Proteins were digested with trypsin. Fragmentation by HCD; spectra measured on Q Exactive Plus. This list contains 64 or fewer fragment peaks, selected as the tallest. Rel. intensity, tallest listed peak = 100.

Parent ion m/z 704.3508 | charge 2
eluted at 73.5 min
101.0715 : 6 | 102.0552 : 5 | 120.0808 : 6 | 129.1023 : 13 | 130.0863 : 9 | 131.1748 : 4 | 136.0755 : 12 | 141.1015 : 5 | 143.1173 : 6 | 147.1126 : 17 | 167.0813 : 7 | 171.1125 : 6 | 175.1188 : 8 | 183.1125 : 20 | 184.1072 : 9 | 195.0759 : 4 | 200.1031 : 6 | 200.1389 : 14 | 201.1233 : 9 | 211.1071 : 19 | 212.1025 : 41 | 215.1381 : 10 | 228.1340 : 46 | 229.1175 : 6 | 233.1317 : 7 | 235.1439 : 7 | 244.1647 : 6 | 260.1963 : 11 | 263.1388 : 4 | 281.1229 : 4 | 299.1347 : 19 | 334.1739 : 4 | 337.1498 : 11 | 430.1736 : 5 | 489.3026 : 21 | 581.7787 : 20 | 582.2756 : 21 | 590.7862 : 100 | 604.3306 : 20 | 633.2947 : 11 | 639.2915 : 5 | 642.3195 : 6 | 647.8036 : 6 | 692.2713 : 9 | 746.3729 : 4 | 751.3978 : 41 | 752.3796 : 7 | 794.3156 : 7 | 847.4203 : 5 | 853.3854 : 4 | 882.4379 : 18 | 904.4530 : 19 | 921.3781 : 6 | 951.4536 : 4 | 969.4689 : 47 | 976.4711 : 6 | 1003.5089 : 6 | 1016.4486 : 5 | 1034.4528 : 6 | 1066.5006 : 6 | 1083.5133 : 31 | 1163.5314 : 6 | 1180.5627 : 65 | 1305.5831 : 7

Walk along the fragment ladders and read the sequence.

The precursor at m/z 704.3508 with charge 2+ has a neutral mass of 1406.687 Da.

y-ion series, C-terminus onward, starting at 19.018 (water plus a proton):
y1 147.1126: +128.0948 = K
y2 260.1963: +113.0837 = L/I
y4 489.3026: +229.1063 = a gap that could be Q + T
y5 604.3306: +115.0280 = D
y6 751.3978: +147.0672 = F
y7 882.4379: +131.0401 = M
y8 969.4689: +87.0310 = S
y9 1083.5133: +114.0444 = N
y10 1180.5627: +97.0494 = P
What remains between the final y ion and the whole peptide (MH+)? 227.13 = a gap that could be A + R, or L/I + N, or Q + V

These singly charged ions give only part of the sequence: [227.13 Da]PNSMFD[229.1063 Da]LK. L stands for leucine or isoleucine, which have the same mass.

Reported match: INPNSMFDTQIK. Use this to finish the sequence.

227.13: IN, 227.127 by calculation
229.1063: TQ, 229.106 by calculation
Its calculated mass is 1406.686 Da, and the precursor gives 1406.687.

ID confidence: almost certain, 99%
Labelled peaks:
| m/z | ion |
|---|---|
| 101.0715 | immonium Q |
| 120.0808 | immonium F |
| 129.1023 | y1-H2O |
| 130.0863 | y1-NH3 |
| 147.1126 | y1 |
| 184.1072 | int NP-CO |
| 200.1389 | a2 |
| 211.1071 | b2-NH3 |
| 212.1025 | int NP |
| 228.1340 | b2 |
| 260.1963 | y2 |
| 281.1229 | int PNS-H2O |
| 299.1347 | int PNS |
| 430.1736 | int PNSM |
| 489.3026 | y4 |
| 581.7787 | y10-H2O++ |
| 582.2756 | y10-NH3++ |
| 590.7862 | y10++ |
| 604.3306 | y5 |
| 639.2915 | b6-H2O |
| 647.8036 | y11++ |
| 692.2713 | int PNSMFD |
| 751.3978 | y6 |
| 882.4379 | y7 |
| 951.4536 | y8-H2O |
| 969.4689 | y8 |
| 1083.5133 | y9 |
| 1163.5314 | y10-NH3 |
| 1180.5627 | y10 |